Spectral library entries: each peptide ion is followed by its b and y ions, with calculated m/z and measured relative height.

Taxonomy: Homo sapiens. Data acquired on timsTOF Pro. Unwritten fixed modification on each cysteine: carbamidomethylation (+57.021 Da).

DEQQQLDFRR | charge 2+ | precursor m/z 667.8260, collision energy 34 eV
245.077	71	b2
331.220	92	y2
373.135	49	b3
478.288	100	y3
501.194	59	b4
593.315	70	y4
629.253	76	b5
742.337	13	b6

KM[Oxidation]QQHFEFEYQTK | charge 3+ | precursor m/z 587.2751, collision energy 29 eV
335.160	96	b5++
473.216	45	b7++
532.255	49	b4
546.750	70	b8++
611.271	68	b9++
614.785	79	y9++
668.325	52	y5
669.314	96	b5
692.803	52	b10++
756.832	100	b11++
815.393	67	y6
816.382	38	b6
944.436	32	y7
945.425	56	b7
1091.504	56	y8
1228.563	51	y9

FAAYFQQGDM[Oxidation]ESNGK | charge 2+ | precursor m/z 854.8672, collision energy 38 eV
204.134	17	y2
219.113	64	b2
290.150	90	b3
318.177	13	y3
405.209	13	y4
453.213	53	b4
534.252	46	y5
600.282	66	b5
681.287	69	y6
728.340	14	b6
796.314	16	y7
853.336	100	y8
856.399	19	b7
913.420	6	b8
981.394	47	y9
1028.447	11	b9
1109.453	44	y10
1175.483	6	b10
1256.521	26	y11
1304.525	11	b11
1419.584	5	y12
1490.622	12	y13

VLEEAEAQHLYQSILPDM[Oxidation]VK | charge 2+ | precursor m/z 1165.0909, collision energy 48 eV
605.296	100	y5
671.325	85	b6
718.380	69	y6
1007.479	100	b9
1046.555	59	y9

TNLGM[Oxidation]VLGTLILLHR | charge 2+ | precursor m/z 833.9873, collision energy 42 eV
216.098	28	b2
312.178	47	y2
329.182	53	b3
386.203	61	b4
425.262	100	y3
533.239	71	b5
538.346	88	y4
632.307	50	b6
651.430	44	y5
745.391	28	b7
764.514	29	y6
802.413	42	b8
865.562	29	y7
922.583	87	y8
1035.667	52	y9
1129.629	44	b11
1134.736	23	y10
1281.771	34	y11
1338.793	9	y12

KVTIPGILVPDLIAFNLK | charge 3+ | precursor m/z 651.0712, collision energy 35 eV
260.197	79	y2
374.240	68	y3
442.302	75	b4
515.800	100	y9++
521.308	85	y4
565.334	65	y10++
567.350	37	b11++
592.345	63	y5
596.377	65	b6
705.429	59	y6
709.461	85	b7
818.513	35	y7
822.545	68	b8
921.613	35	b9
933.540	80	y8
1030.593	14	y9
1129.662	60	y10
1133.693	30	b11

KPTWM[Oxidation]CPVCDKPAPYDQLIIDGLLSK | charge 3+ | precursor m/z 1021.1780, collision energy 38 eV
327.203	53	b3
460.313	56	y4
517.334	83	y5
632.361	71	y6
646.267	99	b10++
710.315	41	b11++
745.445	81	y7
821.956	97	y15++
858.529	31	y8
981.931	66	b16++
1016.469	87	b8
1023.532	100	y18++
1099.672	17	y10
1159.044	69	b19++

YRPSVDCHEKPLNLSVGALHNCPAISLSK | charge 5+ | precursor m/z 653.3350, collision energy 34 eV
234.145	53	y2
320.172	49	b2
347.229	44	y3
358.221	25	y7++
359.680	47	b6++
417.224	27	b3
434.261	59	y4
438.236	25	y8++
495.258	16	y9++
504.257	24	b4
508.224	44	b8++
547.345	30	y5
563.787	65	y10++
572.746	81	b9++
603.325	42	b5
618.382	7	y6
620.329	29	y11++
636.793	76	b10++
655.848	26	y12++
684.359	20	y13++
685.320	17	b11++
715.435	63	y7
718.352	100	b6
733.893	65	y14++
741.862	96	b12++
777.409	59	y15++
798.883	47	b13++
833.951	29	y16++
855.425	63	b14++
875.466	13	y8
878.383	17	b7
890.972	42	y17++
898.941	33	b15++
947.514	28	y18++
989.508	17	y9
1012.505	45	b18++
1015.441	7	b8
1126.567	24	y10
1239.651	28	y11
1272.579	46	b10
1367.710	22	y13

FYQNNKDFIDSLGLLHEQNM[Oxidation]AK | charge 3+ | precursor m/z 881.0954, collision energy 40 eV
311.139	34	b2
365.185	36	y3
437.198	68	y7++
439.198	50	b3
455.706	77	b7++
479.228	19	y4
493.740	67	y8++
529.241	57	b8++
550.282	54	y9++
553.241	57	b4
578.793	43	y10++
607.287	57	y5
635.335	60	y11++
643.296	7	b10++
667.283	32	b5
678.851	56	y12++
686.812	38	b11++
736.329	60	y6
736.364	21	y13++
743.354	31	b12++
771.865	33	b13++
792.906	43	y14++
795.378	40	b6
828.407	51	b14++
866.440	48	y15++
873.388	100	y7
884.949	46	b15++
910.405	36	b7
923.954	34	y16++
986.472	44	y8
988.001	25	y17++
1018.000	32	b17++
1045.023	23	y18++
1057.474	31	b8
1082.029	32	b18++
1099.556	25	y9
1102.044	58	y19++
1139.050	41	b19++
1156.578	29	y10
1166.073	16	y20++
1212.568	31	b20++
1248.087	34	b21++
1285.585	14	b10
1485.701	31	b12
1542.722	7	b13
1655.806	28	b14

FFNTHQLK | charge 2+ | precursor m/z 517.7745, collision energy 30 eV
260.197	60	y2
295.144	49	b2
388.255	64	y3
409.187	56	b3
510.235	57	b4
525.314	86	y4
626.362	83	y5
647.294	31	b5
740.405	100	y6
775.352	11	b6
887.473	41	y7
888.436	25	b7